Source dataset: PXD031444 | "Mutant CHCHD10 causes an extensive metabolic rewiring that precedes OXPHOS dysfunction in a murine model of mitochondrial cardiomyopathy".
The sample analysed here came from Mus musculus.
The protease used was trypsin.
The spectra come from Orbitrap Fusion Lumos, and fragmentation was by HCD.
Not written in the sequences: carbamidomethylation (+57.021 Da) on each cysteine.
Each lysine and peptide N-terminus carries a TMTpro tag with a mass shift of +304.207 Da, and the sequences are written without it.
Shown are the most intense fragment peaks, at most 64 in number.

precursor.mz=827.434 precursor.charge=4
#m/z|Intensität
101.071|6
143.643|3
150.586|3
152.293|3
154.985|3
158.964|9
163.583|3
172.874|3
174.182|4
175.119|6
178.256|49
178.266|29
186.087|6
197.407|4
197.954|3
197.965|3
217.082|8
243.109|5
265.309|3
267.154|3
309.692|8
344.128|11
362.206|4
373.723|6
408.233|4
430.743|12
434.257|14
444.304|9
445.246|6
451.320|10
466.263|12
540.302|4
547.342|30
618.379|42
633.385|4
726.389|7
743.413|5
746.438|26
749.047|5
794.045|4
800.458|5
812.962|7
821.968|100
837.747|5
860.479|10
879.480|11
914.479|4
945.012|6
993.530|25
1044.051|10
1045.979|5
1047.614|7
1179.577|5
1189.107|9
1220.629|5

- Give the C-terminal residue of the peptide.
  R, arginine.

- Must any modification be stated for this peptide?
  Nope.

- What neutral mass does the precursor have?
  A neutral mass of 3305.707 Da follows from (m/z − 1.00728) × 4.

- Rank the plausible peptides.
  ELAQNASSDTPMDPVTFIQTLPSDLRR
Confidence: high
Alternative assignments: none

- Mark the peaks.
  101.071 = Q immonium, 175.119 = y1, 186.087 = internal-NA, 217.082 = internal-DT, 243.109 = internal-QN, 344.128 = internal-PMD, 362.206 = internal-TFI, 434.257 = b1, 444.304 = y3, 445.246 = internal-PVTF, 547.342 = b2, 618.379 = b3, 726.389 = y6-NH3, 743.413 = y6, 746.438 = b4, 812.962 = y14-H2O²⁺, 821.968 = y14²⁺, 860.479 = b5, 879.480 = y15²⁺, 993.530 = y17²⁺, 1044.051 = y18²⁺

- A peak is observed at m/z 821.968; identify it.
  The ion observed at m/z 821.968 is y14²⁺. It represents the last 14 residues (PVTFIQTLPSDLRR), charge 2+.

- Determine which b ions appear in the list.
  b1, b2, b3, b4 and b5.

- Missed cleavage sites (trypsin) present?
  1 (after R26).